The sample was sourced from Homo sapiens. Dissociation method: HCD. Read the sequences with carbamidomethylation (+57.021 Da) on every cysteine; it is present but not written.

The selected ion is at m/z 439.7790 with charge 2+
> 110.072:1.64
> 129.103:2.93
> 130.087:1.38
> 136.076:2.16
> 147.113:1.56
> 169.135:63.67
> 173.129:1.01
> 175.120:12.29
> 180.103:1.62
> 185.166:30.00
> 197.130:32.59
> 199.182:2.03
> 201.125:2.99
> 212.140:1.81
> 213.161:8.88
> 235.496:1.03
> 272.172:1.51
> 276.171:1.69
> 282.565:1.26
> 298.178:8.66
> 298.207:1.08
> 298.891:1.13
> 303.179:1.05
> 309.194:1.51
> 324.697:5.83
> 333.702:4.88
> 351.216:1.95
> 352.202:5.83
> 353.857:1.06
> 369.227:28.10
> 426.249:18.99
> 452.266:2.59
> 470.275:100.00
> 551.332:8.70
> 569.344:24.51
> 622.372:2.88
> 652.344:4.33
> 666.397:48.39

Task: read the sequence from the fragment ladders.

For precursor m/z 439.7790 and charge 2+: neutral mass 877.543 Da.

y series, read from the C-terminus, beginning at water plus a proton (19.018):
y1 175.120: +156.102 = R
y2 272.172: +97.052 = P
y3 369.227: +97.055 = P
y4 470.275: +101.048 = T
y5 569.344: +99.069 = V
y6 666.397: +97.053 = P
Subtract the last y ion from the whole peptide (MH+): 212.15 = a mass that would fit L/I + V

Putting the steps together: <gap 212.15>PVTPPR. This is not a full sequence.

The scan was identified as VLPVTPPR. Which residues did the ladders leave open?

Gap 212.15 -> VL (212.152)
The peptide's calculated mass is 877.539 Da.

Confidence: 99%
Labelled peaks:
| m/z | ion |
|---|---|
| 470.275 | y4 |
| 169.135 | internal PV-CO |
| 666.397 | y6 |
| 197.130 | internal PV |
| 185.166 | a2 |
| 369.227 | y3 |
| 569.344 | y5 |
| 175.120 | y1 |
| 213.161 | b2 |
| 551.332 | y5-H2O |
| 298.178 | internal PVT |
| 352.202 | y3-NH3 |
| 324.697 | y6-H2O^2 |
| 333.702 | y6^2 |
| 201.125 | internal VT |
| 452.266 | y4-H2O |
| 351.216 | y3-H2O |
| 276.171 | y5-H2O^2 |
| 272.172 | y2 |
| 173.129 | internal VT-CO |